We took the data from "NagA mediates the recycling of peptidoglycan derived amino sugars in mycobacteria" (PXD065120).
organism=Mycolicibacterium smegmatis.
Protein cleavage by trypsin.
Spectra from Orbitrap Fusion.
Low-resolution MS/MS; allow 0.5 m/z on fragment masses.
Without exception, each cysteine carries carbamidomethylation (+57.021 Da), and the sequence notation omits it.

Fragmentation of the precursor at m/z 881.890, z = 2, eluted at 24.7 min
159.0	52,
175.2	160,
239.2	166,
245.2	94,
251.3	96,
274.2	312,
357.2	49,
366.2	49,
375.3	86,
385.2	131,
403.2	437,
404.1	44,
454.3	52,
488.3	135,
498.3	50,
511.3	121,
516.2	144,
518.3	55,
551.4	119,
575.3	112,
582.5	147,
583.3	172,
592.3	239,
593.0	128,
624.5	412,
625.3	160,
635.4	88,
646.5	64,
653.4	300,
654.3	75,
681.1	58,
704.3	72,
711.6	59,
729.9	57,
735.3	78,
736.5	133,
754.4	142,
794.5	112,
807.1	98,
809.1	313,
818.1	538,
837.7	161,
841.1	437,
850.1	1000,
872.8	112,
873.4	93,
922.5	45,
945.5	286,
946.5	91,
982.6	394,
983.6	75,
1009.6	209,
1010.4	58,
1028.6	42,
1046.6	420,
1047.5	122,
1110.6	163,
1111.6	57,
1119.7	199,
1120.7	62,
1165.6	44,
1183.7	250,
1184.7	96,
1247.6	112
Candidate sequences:
#1 TGDEIHTSM(ox)EAGPM(ox)VR, probability 99%
Modified residues: oxidation on M9 and oxidation on M14; Intensity explained: 36%; Bonds covered: 10 of 15; Measured neutral mass: 1761.765 Da
Ion assignments:
159.0	52 b2,
175.2	160 y1,
239.2	166 unassigned,
245.2	94 unassigned,
251.3	96 unassigned,
274.2	312 b3 or y2,
357.2	49 unassigned,
366.2	49 unassigned,
375.3	86 a4,
385.2	131 b4-H2O,
403.2	437 b4,
404.1	44 b4 M+1,
454.3	52 unassigned,
488.3	135 a5,
498.3	50 b5-H2O,
511.3	121 unassigned,
516.2	144 b5,
518.3	55 y4,
551.4	119 unassigned,
575.3	112 y5,
582.5	147 unassigned,
583.3	172 unassigned,
592.3	239 unassigned,
593.0	128 unassigned,
624.5	412 y11(2+),
625.3	160 unassigned,
635.4	88 b6-H2O,
646.5	64 y6,
653.4	300 b6,
654.3	75 b6 M+1,
681.1	58 y12(2+),
704.3	72 unassigned,
711.6	59 unassigned,
729.9	57 unassigned,
735.3	78 unassigned,
736.5	133 b7-H2O or y13-H2O(2+),
754.4	142 b7,
794.5	112 unassigned,
807.1	98 unassigned,
809.1	313 unassigned,
818.1	538 unassigned,
837.7	161 unassigned,
841.1	437 unassigned,
850.1	1000 unassigned,
872.8	112 p-H2O(2+),
873.4	93 unassigned,
922.5	45 y8,
945.5	286 unassigned,
946.5	91 unassigned,
982.6	394 unassigned,
983.6	75 unassigned,
1009.6	209 y9,
1010.4	58 y9 M+1,
1028.6	42 unassigned,
1046.6	420 unassigned,
1047.5	122 unassigned,
1110.6	163 y10,
1111.6	57 y10 M+1,
1119.7	199 unassigned,
1120.7	62 unassigned,
1165.6	44 unassigned,
1183.7	250 unassigned,
1184.7	96 unassigned,
1247.6	112 y11